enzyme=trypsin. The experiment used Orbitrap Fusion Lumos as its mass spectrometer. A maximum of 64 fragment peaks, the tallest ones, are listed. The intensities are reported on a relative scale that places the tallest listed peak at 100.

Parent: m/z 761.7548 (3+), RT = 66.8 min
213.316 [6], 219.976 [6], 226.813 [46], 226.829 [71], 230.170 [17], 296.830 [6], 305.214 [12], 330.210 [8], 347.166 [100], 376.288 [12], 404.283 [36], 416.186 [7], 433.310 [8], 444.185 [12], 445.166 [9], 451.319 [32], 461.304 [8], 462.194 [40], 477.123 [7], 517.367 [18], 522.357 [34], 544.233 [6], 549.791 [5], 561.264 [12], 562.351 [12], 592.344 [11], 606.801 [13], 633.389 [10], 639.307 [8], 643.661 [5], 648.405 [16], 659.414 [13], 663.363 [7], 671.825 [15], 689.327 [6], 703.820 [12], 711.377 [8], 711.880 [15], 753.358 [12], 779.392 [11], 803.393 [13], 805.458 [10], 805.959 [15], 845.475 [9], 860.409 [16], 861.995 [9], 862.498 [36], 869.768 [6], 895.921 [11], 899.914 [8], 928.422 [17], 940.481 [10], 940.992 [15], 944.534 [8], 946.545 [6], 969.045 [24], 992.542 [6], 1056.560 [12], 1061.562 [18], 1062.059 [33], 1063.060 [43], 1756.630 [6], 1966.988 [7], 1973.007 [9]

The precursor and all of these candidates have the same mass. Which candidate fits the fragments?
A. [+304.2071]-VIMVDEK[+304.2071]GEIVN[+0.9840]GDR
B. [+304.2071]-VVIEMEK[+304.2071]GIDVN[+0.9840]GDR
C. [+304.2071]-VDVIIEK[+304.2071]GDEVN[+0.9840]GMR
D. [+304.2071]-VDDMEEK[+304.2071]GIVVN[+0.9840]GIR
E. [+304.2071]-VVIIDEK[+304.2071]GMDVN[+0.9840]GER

A; [+304.2071]-VIMVDEK[+304.2071]GEIVN[+0.9840]GDR. Series b and y, matched ions: 14 for A, 7 for B, 2 for C, 2 for D and 2 for E.

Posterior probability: 99%
Peak labels: {"y3": 347.166, "y4": 462.194, "y5": 561.264, "y7": 803.393, "y8": 860.409, "y10^2": 711.377, "y14^2": 940.481, "b1": 404.283, "b2": 517.367, "b3": 648.405, "b5": 862.498, "b9^2": 805.458, "b10^2": 861.995, "b12^2": 969.045, "y4-H2O": 444.185, "y4-NH3": 445.166, "y5-NH3": 544.233, "a1": 376.288, "whole tag": 305.214, "b9^2 13C": 805.959}